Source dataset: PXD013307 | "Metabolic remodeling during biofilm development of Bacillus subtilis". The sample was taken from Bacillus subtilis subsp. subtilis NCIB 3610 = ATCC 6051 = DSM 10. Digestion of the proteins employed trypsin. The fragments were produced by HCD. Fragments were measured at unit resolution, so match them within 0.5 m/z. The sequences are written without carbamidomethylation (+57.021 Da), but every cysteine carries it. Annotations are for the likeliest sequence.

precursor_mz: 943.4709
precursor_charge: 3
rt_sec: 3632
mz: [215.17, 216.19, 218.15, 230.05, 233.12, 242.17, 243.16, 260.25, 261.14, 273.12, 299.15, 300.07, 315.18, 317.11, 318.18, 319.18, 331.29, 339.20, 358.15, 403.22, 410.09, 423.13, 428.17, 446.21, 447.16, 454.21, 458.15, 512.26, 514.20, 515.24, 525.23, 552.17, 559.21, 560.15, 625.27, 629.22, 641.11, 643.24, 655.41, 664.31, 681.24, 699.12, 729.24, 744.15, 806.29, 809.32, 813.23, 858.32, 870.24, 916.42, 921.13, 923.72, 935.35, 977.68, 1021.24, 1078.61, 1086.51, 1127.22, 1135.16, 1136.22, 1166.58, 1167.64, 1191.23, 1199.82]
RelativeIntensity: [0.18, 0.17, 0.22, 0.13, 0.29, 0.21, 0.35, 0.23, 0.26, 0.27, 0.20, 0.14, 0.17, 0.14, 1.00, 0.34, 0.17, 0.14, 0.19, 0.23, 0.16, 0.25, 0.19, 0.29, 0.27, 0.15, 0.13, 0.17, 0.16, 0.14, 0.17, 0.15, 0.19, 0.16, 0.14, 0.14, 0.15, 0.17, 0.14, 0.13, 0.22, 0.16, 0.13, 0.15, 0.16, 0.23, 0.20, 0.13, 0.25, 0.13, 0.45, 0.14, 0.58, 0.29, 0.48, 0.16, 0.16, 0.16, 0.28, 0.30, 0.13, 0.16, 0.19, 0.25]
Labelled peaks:
  260.25 y2 +IK
  423.13 y3 +Y
  552.17 y4 +E
  681.24 y5 +E
  809.32 y6 +K
  1166.58 y9 +DEL
  1135.16 y19++
  1199.82 y20++ +E
  318.18 b3 +IGF
  243.16 y2-NH3
  858.32 b8-H2O
  643.24 b12-H2O++
  403.22 a4
Putative peptide: IGFLEDNSLTNVMDLDELKEEYIK (confidence 90%)
Monoisotopic mass: 2827.3837 Da; Error: +2.5 ppm; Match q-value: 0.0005; Protein's organism: Bacillus subtilis